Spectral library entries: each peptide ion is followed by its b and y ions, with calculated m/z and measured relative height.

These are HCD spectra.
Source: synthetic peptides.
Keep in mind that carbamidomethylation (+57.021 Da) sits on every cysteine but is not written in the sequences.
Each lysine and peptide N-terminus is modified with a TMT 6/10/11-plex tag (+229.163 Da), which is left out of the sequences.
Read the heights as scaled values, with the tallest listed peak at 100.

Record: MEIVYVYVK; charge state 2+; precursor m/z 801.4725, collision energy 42
<pre>
    (361.2107,45) (b1)
    (376.2757,71) (y1)
    (475.3441,22) (y2)
    (490.2533,100) (b2)
    (603.3373,55) (b3)
    (638.4075,32) (y3)
    (702.4058,54) (b4)
    (737.4759,11) (y4)
    (865.4691,39) (b5)
    (900.5392,11) (y5)
    (964.5375,9) (b6)
    (999.6076,7) (y6)
</pre>

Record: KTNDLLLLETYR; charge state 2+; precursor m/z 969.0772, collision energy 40
<pre>
    (175.1190,53) (y1)
    (338.1823,16) (y2)
    (439.2299,42) (y3)
    (568.2725,10) (y4)
    (572.3605,100) (b6++)
    (587.4281,24) (b1)
    (628.9026,45) (b7++)
    (681.3566,8) (y5)
    (685.4446,11) (b8++)
    (749.9659,5) (b9++)
    (794.4407,11) (y6)
    (802.5187,10) (b3)
    (907.5247,10) (y7)
    (917.5457,70) (b4)
    (1020.6088,76) (y8)
    (1030.6298,25) (b5)
    (1135.6357,5) (y9)
    (1143.7137,26) (b6)
    (1249.6787,6) (y10)
    (1256.7979,13) (b7)
    (1350.7263,12) (y11)
</pre>

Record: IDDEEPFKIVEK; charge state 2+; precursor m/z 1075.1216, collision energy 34
<pre>
    (343.2543,32) (b1)
    (376.2757,79) (y1)
    (458.2812,75) (b2)
    (505.3183,47) (y2)
    (573.3082,100) (b3)
    (604.3867,41) (y3)
    (659.9286,68) (y7++)
    (702.3508,36) (b4)
    (716.8898,20) (b8++)
    (717.4708,25) (y4)
    (724.4499,24) (y8++)
    (773.4319,30) (b9++)
    (788.9712,78) (y9++)
    (822.9661,27) (b10++)
    (831.3934,71) (b5)
    (846.4846,63) (y10++)
    (887.4874,26) (b11++)
    (903.9981,13) (y11++)
    (1318.8499,42) (y7)
    (1576.9351,11) (y9)
</pre>

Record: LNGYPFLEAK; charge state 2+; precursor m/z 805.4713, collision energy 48
<pre>
    (343.2543,85) (b1)
    (376.2757,56) (y1)
    (447.3128,56) (y2)
    (457.2972,100) (b2)
    (514.3187,98) (b3)
    (576.3555,22) (y3)
    (677.3820,39) (b4)
    (689.4395,13) (y4)
    (774.4348,5) (b5)
    (836.5079,4) (y5)
    (921.5032,7) (b6)
    (933.5607,11) (y6)
    (1034.5873,2) (b7)
</pre>

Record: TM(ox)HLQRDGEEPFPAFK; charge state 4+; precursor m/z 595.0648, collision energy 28
<pre>
    (262.1757,2) (y2++)
    (308.1597,1) (b3++)
    (346.2206,100) (y4++)
    (364.7018,1) (b4++)
    (376.2757,14) (y1)
    (419.7549,1) (y5++)
    (438.5538,1) (b9+++)
    (468.2812,1) (y6++)
    (481.5680,21) (b10+++)
    (513.9189,89) (b11+++)
    (523.3442,41) (y2)
    (562.9418,15) (b12+++)
    (564.2951,2) (b7++)
    (594.3813,30) (y3)
    (615.3122,1) (b3)
    (618.9717,3) (b14+++)
    (657.3271,5) (b9++)
    (691.4340,53) (y4)
    (721.8484,48) (b10++)
    (770.3748,9) (b11++)
    (838.5024,2) (y5)
    (843.9090,76) (b12++)
    (927.9539,2) (b14++)
</pre>

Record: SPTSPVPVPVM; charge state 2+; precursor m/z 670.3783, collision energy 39
<pre>
    (150.0583,4) (y1)
    (249.1267,20) (y2)
    (317.2022,25) (b1)
    (346.1795,77) (y3)
    (515.3027,13) (b3)
    (542.3007,3) (y5)
    (602.3347,52) (b4)
    (699.3875,5) (b5)
    (798.4559,100) (b6)
    (895.5087,11) (b7)
    (994.5771,36) (b8)
</pre>

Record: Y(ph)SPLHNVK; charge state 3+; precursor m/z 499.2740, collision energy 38
<pre>
    (363.7266,33) (y4++)
    (376.2757,94) (y1)
    (454.2175,34) (b5++)
    (468.7950,5) (y6++)
    (473.1999,20) (b1)
    (475.3441,59) (y2)
    (511.2389,26) (b6++)
    (560.2319,6) (b2)
    (560.7731,2) (b7++)
    (589.3871,100) (y3)
    (726.4460,14) (y4)
    (770.3687,56) (b4)
    (907.4276,3) (b5)
</pre>

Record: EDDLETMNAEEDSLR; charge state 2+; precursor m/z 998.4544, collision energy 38
<pre>
    (175.1190,53) (y1)
    (288.2030,7) (y2)
    (359.2128,28) (b1)
    (375.2350,100) (y3)
    (474.2397,37) (b2)
    (490.2620,17) (y4)
    (589.2667,88) (b3)
    (619.3046,18) (y5)
    (702.3508,20) (b4)
    (831.3934,42) (b5)
    (932.4410,19) (b6)
    (933.4272,11) (y8)
    (1063.4816,11) (b7)
    (1064.4677,11) (y9)
    (1165.5154,14) (y10)
    (1177.5244,8) (b8)
    (1248.5615,6) (b9)
    (1407.6421,21) (y12)
</pre>

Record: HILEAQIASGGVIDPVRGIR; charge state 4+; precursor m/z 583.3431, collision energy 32
<pre>
    (175.1190,6) (y1)
    (240.6602,3) (b2++)
    (297.2023,9) (b3++)
    (345.2245,2) (y3)
    (349.2270,73) (y6++)
    (361.2207,2) (y10+++)
    (361.7236,39) (b4++)
    (367.2291,13) (b1)
    (397.2421,34) (b5++)
    (461.2714,68) (b6++)
    (463.2825,5) (y8++)
    (480.3132,20) (b2)
    (512.8167,2) (y9++)
    (517.8134,14) (b7++)
    (541.3275,11) (y10++)
    (553.3320,3) (b8++)
    (569.8382,34) (y11++)
    (593.3973,13) (b3)
    (613.3542,74) (y12++)
    (648.8727,100) (y13++)
    (697.4468,14) (y6)
    (705.4148,33) (y14++)
    (722.4398,12) (b4)
    (769.4441,6) (y15++)
    (793.4769,14) (b5)
    (804.9626,3) (y16++)
    (869.4839,2) (y17++)
    (921.5355,17) (b6)
</pre>

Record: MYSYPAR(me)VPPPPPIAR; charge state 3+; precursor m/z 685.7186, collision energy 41
<pre>
    (175.1190,78) (y1)
    (246.1561,4) (y2)
    (277.1765,15) (y5++)
    (325.7029,17) (y6++)
    (361.2107,30) (b1)
    (374.2292,14) (y7++)
    (422.7556,9) (y8++)
    (456.2929,7) (y4)
    (524.2740,19) (b2)
    (553.3456,16) (y5)
    (556.7916,67) (b7++)
    (606.3259,100) (b8++)
    (611.3060,83) (b3)
    (641.3931,11) (y12++)
    (650.3984,27) (y6)
    (654.8522,13) (b9++)
    (703.3786,15) (b10++)
    (747.4512,29) (y7)
    (751.9050,10) (b11++)
    (766.4408,8) (y14++)
    (774.3694,100) (b4)
    (800.4314,6) (b12++)
    (844.5040,66) (y8)
    (847.9725,15) (y15++)
    (871.4221,6) (b5)
    (942.4592,31) (b6)
    (943.5724,13) (y9)
</pre>

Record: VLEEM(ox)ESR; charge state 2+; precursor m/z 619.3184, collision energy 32
<pre>
    (175.1190,32) (y1)
    (262.1510,100) (y2)
    (329.2386,35) (b1)
    (391.1936,5) (y3)
    (442.3227,17) (b2)
    (538.2290,7) (y4)
    (571.3653,29) (b3)
    (667.2715,7) (y5)
    (700.4079,37) (b4)
    (796.3141,5) (y6)
    (847.4433,9) (b5)
    (909.3982,14) (y7)
    (976.4858,20) (b6)
    (1063.5179,9) (b7)
</pre>

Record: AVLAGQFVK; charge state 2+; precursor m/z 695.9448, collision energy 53
<pre>
    (301.2073,100) (b1)
    (376.2757,17) (y1)
    (400.2757,55) (b2)
    (475.3441,6) (y2)
    (513.3598,21) (b3)
    (584.3969,8) (b4)
    (622.4125,2) (y3)
    (641.4184,5) (b5)
    (769.4769,2) (b6)
</pre>

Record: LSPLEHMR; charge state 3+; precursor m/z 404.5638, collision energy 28
<pre>
    (175.1190,11) (y1)
    (222.1128,22) (y3++)
    (286.6341,3) (y4++)
    (306.1594,17) (y2)
    (343.2543,9) (b1)
    (391.7025,5) (y6++)
    (430.2863,100) (b2)
    (435.2185,3) (y7++)
    (443.2184,45) (y3)
    (453.7660,4) (b6++)
    (527.3391,2) (b3)
    (572.2609,53) (y4)
    (640.4232,20) (b4)
    (685.3450,11) (y5)
    (769.4657,11) (b5)
    (782.3978,2) (y6)
</pre>